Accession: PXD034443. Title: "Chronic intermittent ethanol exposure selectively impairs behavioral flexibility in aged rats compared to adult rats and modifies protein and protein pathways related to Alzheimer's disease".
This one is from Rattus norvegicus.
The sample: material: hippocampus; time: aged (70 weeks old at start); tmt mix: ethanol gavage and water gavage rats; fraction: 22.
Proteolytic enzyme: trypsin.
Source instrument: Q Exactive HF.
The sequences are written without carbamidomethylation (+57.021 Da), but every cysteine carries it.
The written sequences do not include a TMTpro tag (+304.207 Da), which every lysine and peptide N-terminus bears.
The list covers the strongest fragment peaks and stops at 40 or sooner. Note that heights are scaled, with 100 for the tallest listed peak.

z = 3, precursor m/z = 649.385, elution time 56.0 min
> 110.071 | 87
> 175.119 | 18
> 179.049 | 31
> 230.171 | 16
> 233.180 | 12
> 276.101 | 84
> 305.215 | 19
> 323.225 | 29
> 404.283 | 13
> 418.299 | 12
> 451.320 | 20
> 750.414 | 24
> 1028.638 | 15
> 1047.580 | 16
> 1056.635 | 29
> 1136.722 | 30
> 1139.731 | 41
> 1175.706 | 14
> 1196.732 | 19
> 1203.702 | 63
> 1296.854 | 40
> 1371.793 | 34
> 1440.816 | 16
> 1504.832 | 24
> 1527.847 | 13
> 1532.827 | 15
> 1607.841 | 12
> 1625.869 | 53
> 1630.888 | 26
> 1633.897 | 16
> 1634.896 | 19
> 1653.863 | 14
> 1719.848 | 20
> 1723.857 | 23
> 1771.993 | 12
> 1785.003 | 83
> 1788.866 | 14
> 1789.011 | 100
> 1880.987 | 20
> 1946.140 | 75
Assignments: y1 +R (175.12); y6 (750.41); b1 +L (418.30); b5 (1196.73); prec (1946.14); whole tag (305.22)
Proposed peptide: LSQMKPTYLTR (90%)
PTMs: only the fixed ones
Share of listed intensity explained: 14%
Cleavages seen: 3 of 10
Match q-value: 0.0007
From protein: Kelch-like protein 11 (Klhl11, D3ZPJ1)
Protein positions: 295-305
Organism: Rattus norvegicus
Precursor neutral mass: 1945.133 Da